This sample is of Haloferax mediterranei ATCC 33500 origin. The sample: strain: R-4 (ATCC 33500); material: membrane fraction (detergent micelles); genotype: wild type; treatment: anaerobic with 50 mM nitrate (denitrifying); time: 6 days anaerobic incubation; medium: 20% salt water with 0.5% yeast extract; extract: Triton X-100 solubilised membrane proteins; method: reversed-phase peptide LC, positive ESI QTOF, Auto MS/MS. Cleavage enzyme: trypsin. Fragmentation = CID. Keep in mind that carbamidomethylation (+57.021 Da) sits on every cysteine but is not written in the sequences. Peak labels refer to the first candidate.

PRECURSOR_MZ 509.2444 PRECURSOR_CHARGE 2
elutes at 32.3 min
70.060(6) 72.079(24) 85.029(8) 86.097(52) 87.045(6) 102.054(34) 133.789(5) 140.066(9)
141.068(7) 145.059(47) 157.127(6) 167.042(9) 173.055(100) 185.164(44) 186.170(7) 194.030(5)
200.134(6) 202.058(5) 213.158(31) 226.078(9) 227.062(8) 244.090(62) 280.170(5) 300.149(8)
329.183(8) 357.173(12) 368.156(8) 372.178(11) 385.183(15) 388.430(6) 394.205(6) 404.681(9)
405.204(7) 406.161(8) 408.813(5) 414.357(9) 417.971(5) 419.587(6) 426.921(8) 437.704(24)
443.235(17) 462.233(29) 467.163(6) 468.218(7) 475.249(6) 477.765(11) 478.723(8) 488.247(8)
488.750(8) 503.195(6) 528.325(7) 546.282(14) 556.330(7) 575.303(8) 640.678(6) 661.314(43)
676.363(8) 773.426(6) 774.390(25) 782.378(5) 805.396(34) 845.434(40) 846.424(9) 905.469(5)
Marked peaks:
475.25 → y4
546.28 → y5
661.31 → y6
774.39 → y7
845.43 → y8
173.06 → b1
244.09 → b2
357.17 → b3
226.08 → b2-18
145.06 → a1
329.18 → a3
72.08 → imm V
86.10 → imm L/I
102.05 → imm E
Top candidate: (+43.01)-EALDANDVK
Confidence: 90%
Runners-up: -
Precursor error: -3.1 ppm; Matched intensity: 49%